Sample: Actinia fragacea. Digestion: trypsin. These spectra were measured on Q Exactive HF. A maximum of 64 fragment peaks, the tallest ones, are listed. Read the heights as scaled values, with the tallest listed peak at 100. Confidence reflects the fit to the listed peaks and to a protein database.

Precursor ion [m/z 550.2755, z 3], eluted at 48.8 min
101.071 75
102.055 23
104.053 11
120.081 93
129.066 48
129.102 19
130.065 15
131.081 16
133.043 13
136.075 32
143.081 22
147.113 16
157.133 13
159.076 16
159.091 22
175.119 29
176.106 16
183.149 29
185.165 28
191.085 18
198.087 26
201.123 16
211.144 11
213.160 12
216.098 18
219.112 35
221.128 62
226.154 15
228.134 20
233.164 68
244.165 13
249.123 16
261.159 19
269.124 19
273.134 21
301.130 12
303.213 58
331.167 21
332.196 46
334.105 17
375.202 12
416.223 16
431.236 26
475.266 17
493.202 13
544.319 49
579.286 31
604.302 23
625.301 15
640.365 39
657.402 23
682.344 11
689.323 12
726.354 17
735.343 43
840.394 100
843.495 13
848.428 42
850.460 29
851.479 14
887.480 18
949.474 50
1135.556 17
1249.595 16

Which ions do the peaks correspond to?
| m/z | ion |
|---|---|
| 101.071 | a2 |
| 303.213 | y2 |
| 949.474 | y8 |
| 129.066 | b2 |
| 735.343 | y6 |
| 848.428 | y7 |
| 175.119 | y1 |
| 198.087 | b3-H2O |
| 604.302 | y5 |
| 102.055 | imm E |
| 159.091 | imm W |
| 269.124 | b4-H2O |
| 216.098 | b3 |
| 475.266 | y4 |
| 1135.556 | y9 |
| 1249.595 | y10 |
| 625.301 | y10 2+ |
| 104.053 | imm M |

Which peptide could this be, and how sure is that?
GASAINWTLMEGDKR
How sure: 99%
Likely co-fragmented peptide: SMDLEEC[Carbamidomethyl]QIIQQR, charge 3, m/z 550.59; its peaks: b3 334.105, y3 431.236, y4 544.319, y5 657.402